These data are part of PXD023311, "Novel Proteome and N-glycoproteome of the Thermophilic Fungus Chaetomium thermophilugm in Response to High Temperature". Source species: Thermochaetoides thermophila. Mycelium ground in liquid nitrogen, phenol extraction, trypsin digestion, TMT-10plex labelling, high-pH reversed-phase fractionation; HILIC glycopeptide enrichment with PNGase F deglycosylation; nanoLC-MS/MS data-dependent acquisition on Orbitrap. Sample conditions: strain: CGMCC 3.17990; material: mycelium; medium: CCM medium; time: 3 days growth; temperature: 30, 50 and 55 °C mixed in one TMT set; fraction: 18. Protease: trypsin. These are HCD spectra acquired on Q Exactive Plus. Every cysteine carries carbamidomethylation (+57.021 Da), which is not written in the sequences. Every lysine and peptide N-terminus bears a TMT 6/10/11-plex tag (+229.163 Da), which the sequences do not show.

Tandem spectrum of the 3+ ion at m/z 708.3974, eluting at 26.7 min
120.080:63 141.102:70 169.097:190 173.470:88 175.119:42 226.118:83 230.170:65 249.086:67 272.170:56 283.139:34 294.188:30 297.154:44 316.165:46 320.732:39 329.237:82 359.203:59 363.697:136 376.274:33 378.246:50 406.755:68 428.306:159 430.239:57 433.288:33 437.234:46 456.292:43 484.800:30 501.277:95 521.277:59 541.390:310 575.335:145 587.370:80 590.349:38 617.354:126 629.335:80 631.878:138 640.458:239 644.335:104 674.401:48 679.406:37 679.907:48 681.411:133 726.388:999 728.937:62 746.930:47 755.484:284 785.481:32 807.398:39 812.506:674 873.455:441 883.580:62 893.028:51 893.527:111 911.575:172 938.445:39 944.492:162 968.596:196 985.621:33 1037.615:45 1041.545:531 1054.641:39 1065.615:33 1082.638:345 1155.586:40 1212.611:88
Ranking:
1) VVLVN(+0.98)GVGNPAFPQAASPR | firm
PTMs: deamidation on N5 | Mass error: -1.6 ppm | Explained intensity: 77% | Bonds covered: 18 of 18 | Source protein: Rhodanese domain-containing protein (CTHT_0072010, G0SFT0) | Order taken from the database: none
Identified fragments: {"120.080": "F immonium", "141.102": "internal-PA-28", "169.097": "internal-PA", "175.119": "y1", "226.118": "internal-PQ", "230.170": "intact tag", "272.170": "y2", "283.139": "internal-NPA", "297.154": "internal-PQA", "316.165": "internal-PAF", "329.237": "b1", "359.203": "y3", "363.697": "y7^2", "428.306": "b2", "430.239": "y4", "437.234": "y8^2", "501.277": "y5", "521.277": "y10^2", "541.390": "b3", "629.335": "y6", "640.458": "b4", "726.388": "y7", "755.484": "b5", "812.506": "b6", "873.455": "y8", "883.580": "a7", "911.575": "b7", "944.492": "y9", "968.596": "b8", "1041.545": "y10", "1054.641": "a9", "1065.615": "b9-17", "1082.638": "b9", "1155.586": "y11", "1212.611": "y12"}